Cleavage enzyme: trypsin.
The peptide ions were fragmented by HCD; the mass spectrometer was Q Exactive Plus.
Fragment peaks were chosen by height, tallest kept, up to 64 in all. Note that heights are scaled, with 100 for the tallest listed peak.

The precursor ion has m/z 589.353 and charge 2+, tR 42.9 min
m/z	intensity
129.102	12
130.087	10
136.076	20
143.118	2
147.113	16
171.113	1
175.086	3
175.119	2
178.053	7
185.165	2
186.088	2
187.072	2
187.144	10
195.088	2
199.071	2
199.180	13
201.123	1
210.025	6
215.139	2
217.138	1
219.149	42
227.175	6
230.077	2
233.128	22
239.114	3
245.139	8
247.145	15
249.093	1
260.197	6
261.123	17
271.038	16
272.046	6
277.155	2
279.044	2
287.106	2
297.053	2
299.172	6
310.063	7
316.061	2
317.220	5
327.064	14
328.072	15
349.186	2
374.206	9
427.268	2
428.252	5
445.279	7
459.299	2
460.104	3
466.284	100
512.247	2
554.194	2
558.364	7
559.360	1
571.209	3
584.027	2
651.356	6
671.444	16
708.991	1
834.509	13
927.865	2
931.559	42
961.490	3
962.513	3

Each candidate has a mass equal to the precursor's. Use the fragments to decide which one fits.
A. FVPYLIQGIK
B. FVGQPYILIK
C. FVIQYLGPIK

The answer is A. Matching the b and y ions to the spectrum gives 10 for A, 5 for B and 6 for C.

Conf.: confident, 99%
Annotated peaks: 129.102 [y1-H2O]; 130.087 [y1-NH3]; 136.076 [imm. Y]; 143.118 [int. GI-CO]; 147.113 [y1]; 171.113 [int. GI]; 186.088 [int. QG]; 199.180 [int. LI-CO]; 219.149 [a2]; 227.175 [int. LI]; 233.128 [int. PY-CO]; 247.145 [b2]; 260.197 [y2]; 261.123 [int. PY]; 277.155 [int. YL]; 299.172 [int. IQG]; 317.220 [y3]; 374.206 [int. PYL]; 427.268 [y4-H2O]; 428.252 [y4-NH3]; 445.279 [y4]; 466.284 [y8^2]; 558.364 [y5]; 671.444 [y6]; 834.509 [y7]; 931.559 [y8]